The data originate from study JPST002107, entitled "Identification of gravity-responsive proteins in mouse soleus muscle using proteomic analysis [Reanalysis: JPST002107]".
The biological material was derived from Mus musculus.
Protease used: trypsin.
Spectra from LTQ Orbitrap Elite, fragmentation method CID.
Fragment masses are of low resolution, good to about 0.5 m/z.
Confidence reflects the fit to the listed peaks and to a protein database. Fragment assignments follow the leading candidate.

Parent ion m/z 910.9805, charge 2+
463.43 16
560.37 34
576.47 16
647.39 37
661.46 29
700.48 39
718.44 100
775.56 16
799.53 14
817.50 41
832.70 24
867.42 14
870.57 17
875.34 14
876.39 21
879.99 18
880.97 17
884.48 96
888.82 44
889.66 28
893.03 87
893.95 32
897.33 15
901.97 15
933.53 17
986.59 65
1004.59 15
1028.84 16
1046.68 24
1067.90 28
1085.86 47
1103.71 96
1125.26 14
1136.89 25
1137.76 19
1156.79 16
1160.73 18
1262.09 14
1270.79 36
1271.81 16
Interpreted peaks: 560.37 y5, 661.46 y6 +T, 817.50 y8 +VG, 1046.68 y11 +GTA, 1103.71 y12 +G, 463.43 b3 +(cam)-IYE, 576.47 b4 +L, 647.39 b5 +A, 775.56 b7 +AG, 933.53 b9 +GT, 1004.59 b10 +A, 1160.73 b12 +VG, 799.53 y8-H2O, 870.57 y9-H2O, 1156.79 y13-H2O, 700.48 b6-H2O, 986.59 b10-H2O, 718.44 y7 or b6, 901.97 prec-H2O^2+
Peptide call: (cam)-IYELAAGGTAVGTGLNTR (confidence 0.75)